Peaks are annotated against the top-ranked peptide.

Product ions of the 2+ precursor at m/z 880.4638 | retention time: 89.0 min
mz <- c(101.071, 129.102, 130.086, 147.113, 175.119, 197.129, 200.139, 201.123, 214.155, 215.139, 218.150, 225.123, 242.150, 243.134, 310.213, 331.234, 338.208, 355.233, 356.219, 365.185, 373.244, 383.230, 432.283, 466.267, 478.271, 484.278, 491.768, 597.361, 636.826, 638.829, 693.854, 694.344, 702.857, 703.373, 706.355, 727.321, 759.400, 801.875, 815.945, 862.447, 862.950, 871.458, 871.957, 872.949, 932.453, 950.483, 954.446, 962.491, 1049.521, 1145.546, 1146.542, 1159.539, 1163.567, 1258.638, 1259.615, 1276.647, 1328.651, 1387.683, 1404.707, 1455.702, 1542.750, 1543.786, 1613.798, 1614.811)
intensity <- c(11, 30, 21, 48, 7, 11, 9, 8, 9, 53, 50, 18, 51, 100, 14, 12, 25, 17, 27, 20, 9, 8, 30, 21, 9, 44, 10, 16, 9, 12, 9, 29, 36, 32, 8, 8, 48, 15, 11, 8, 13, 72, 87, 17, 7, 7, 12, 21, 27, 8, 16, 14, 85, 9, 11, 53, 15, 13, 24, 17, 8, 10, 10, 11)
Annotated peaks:
147.113	y1 +K
218.150	y2 +A
331.234	y3 +L
432.283	y4 +T
962.491	y9
1049.521	y10 +S
1163.567	y11 +N
1276.647	y12 +I
638.829	y12++
1404.707	y13 +Q
702.857	y13++
759.400	y14++ +I
815.945	y15++ +L
243.134	b2 +EL
356.219	b3 +I
484.278	b4 +Q
597.361	b5 +I
1328.651	b12
129.102	y1-H2O
130.086	y1-NH3
200.139	y2-H2O
201.123	y2-NH3
1145.546	y11-H2O
1146.542	y11-NH3
1258.638	y12-H2O
1259.615	y12-NH3
1387.683	y13-NH3
693.854	y13-H2O++
694.344	y13-NH3++
225.123	b2-H2O
338.208	b3-H2O
466.267	b4-H2O
215.139	a2
871.458	p-H2O++
871.957	p-NH3++
214.155	IQ-CO internal
242.150	IQ internal
355.233	LIQ internal
101.071	Q immonium
Ranked matches:
- ELIQINSGSDRDTLAK [almost certain]
PTMs: none
Chemical formula: C73H126N22O28
Calculated monoisotopic mass: 1758.9112 Da
Intensity explained: 80%
Bond coverage: 11 of 15
Source protein: Calcium-activated chloride channel regulator 1 (CLCA1, A8K7I4)
Position in protein: 358-373
Order not fixed by the main ion series: G8-D12

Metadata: Organism: Homo sapiens. Sample conditions: material: colorectal tissue, microdissected cells (FFPE); clinical group: adenoma. Tandem mass spectra were obtained by HCD.